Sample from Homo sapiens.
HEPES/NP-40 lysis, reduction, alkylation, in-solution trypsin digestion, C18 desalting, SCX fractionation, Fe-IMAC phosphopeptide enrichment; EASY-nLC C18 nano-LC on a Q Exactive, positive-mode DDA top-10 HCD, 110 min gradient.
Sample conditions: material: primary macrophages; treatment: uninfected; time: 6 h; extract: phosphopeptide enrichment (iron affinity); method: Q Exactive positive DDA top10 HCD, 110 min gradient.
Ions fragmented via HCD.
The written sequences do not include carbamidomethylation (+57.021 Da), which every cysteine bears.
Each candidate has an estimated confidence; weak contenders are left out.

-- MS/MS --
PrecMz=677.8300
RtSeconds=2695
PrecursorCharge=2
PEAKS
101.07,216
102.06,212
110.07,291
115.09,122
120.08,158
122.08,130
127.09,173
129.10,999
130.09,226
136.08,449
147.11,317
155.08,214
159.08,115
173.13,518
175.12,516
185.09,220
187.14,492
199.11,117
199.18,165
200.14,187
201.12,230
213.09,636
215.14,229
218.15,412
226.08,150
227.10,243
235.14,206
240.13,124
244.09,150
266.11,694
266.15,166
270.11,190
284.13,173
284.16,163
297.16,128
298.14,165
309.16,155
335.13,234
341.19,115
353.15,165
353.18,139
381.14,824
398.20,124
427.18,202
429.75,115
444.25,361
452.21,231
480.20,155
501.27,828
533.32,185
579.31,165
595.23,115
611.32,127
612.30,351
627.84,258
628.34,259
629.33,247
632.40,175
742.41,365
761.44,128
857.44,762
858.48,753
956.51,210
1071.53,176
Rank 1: EGPDVDLQGPEAK
Posterior probability: 99%
Molecular formula: C57H91N15O23; Theoretical neutral mass: 1353.6412 Da; Precursor error: +3.1 ppm; Explained intensity: 50%; Protein: Neuroblast differentiation-associated protein AHNAK (AHNAK, Q09666); Protein positions: 5218-5230; Species: Homo sapiens; Measured neutral mass: 1353.645 Da; Residues whose order the peaks leave open: E1-P3, P10-E11
Fragment ions:
  101.07 Q immonium
  102.06 a1
  129.10 y1-H2O
  130.09 y1-NH3
  147.11 y1
  159.08 a2
  200.14 y2-H2O
  201.12 y2-NH3
  218.15 y2
  266.11 b3-H2O
  270.11 int GPD
  284.13 b3
  298.14 int PEA
  381.14 b4-H2O
  427.18 int PDVD
  444.25 y4
  480.20 b5-H2O
  501.27 y5
  595.23 b6-H2O
  611.32 y6-H2O
  612.30 y6-NH3
  629.33 y6
  742.41 y7
  857.44 y8
  956.51 y9
  1071.53 y10